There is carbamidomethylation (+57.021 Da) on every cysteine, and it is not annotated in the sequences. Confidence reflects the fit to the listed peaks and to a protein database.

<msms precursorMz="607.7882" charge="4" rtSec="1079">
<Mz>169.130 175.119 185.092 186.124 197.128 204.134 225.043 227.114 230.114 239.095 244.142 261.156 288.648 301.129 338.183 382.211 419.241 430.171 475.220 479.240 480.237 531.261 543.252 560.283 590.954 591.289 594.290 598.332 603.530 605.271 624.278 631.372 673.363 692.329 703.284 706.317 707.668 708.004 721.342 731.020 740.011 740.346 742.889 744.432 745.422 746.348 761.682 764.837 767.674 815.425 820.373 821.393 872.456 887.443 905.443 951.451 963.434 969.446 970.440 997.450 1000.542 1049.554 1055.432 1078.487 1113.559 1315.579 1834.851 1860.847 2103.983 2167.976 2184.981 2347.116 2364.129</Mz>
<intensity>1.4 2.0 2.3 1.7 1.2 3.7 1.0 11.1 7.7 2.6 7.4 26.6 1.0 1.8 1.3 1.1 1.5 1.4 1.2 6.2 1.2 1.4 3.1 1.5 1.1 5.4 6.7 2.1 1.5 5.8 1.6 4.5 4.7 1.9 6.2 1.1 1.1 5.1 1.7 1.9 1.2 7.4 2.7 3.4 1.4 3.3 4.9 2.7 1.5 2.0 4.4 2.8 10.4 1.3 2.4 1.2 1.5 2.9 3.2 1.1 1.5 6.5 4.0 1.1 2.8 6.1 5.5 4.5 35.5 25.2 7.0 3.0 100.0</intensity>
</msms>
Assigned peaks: y2 +GK at 204.134, y3 +G at 261.156, y6 +FAD at 594.290, y12 at 1315.579, y20 at 2184.981, b2 +SR at 244.142, b6 at 598.332, b10 at 1113.559, b16 at 1834.851, b19 +FAD at 2167.976, y2-H2O at 186.124, y6-H2O++ at 288.648, b2-NH3 at 227.114, b10-CH4SO at 1049.554, b19-CH4SO at 2103.983, prec-NH3++++ at 603.530
Best match: SRPVSAM(ox)RPDGTYREDFADGGK [90%]
Elemental formula: C101H158N32O36S
Backbone bonds with an ion: 6 of 21
Likely also present: HYELCPSNNTPCSNK (3+), giving b2 at 301.129, b3 at 430.171, b4 at 543.252, y5 at 605.271, b5 at 703.284, y6 at 706.317

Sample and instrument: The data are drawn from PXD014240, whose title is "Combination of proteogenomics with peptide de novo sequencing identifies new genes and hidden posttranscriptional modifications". Species: Sordaria macrospora. Protein digestion was performed with trypsin.